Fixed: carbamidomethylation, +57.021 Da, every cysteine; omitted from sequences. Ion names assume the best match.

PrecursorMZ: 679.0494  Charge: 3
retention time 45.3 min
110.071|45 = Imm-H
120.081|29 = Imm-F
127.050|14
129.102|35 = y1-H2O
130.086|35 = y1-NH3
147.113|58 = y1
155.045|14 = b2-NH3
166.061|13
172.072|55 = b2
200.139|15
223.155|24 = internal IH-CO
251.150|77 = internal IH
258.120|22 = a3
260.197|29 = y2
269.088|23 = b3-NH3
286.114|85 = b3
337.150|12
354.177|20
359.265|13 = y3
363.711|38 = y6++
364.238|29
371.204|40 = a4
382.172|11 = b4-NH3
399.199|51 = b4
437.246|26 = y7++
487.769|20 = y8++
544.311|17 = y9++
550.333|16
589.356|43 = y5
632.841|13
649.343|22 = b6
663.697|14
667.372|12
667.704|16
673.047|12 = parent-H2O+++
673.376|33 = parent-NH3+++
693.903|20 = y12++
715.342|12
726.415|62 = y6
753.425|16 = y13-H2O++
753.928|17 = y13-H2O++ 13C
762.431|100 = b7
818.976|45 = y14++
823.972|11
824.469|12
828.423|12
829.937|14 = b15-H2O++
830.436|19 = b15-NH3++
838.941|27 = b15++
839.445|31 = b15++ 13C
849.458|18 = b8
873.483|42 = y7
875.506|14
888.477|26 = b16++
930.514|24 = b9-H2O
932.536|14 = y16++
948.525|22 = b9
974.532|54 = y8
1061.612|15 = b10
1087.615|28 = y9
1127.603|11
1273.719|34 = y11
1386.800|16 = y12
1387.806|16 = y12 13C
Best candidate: GNNIIHLSVLTFHTEVLK (0.99)
Modified residues: none; Chemical formula: C93H151N25O26; Calculated monoisotopic mass: 2034.1262 Da; Mass error: +0.1 ppm; Share of listed intensity explained: 86%; Backbone bonds with an ion: 14 of 17; Observed mass: 2034.126 Da

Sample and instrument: Recorded for this sample: run type: standard. MS/MS fragmentation: HCD. Sample: chemically synthesised peptides.